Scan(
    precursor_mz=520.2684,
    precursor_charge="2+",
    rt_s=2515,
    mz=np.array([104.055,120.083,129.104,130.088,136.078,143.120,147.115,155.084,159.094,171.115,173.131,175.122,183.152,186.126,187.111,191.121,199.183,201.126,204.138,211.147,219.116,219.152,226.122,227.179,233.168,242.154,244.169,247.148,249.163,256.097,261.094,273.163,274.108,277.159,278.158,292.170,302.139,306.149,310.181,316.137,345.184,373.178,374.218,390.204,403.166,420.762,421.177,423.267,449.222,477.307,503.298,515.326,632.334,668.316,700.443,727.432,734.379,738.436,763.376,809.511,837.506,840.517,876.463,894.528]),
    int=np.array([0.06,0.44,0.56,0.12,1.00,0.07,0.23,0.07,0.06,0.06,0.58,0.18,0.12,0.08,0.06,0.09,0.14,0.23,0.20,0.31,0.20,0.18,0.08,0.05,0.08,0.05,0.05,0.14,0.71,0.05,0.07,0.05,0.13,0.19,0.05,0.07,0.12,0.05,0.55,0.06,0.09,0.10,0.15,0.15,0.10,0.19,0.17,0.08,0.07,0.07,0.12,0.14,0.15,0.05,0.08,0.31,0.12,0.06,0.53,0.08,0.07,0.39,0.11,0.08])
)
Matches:
1) YLMEINEK [0.98]
Modified residues: none; Formula: C46H74N10O15S; Error: +16.0 ppm; Share of listed intensity explained: 35%; Backbone bonds with an ion: 5 of 7; Order not shown by the fragments: E4-I5, N6-E7
Identified fragments:
mz,ion
136.078,imm. Y
249.163,a2
129.104,y1-18
763.376,y6
147.115,y1
277.159,b2
632.334,y5
390.204,y3
130.088,y1-17
876.463,y7
373.178,y3-17
104.055,imm. M

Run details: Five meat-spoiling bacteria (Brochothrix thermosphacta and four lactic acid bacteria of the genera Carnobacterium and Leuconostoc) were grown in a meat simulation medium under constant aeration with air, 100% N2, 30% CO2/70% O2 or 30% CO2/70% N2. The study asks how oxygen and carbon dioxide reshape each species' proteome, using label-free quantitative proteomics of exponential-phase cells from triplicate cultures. Sample conditions: material: bacterial cells; medium: meat simulation medium; time: exponential growth phase. The protein sample was treated with trypsin for digestion. Spectra were acquired by HCD fragmentation; the instrument was Q Exactive HF-X.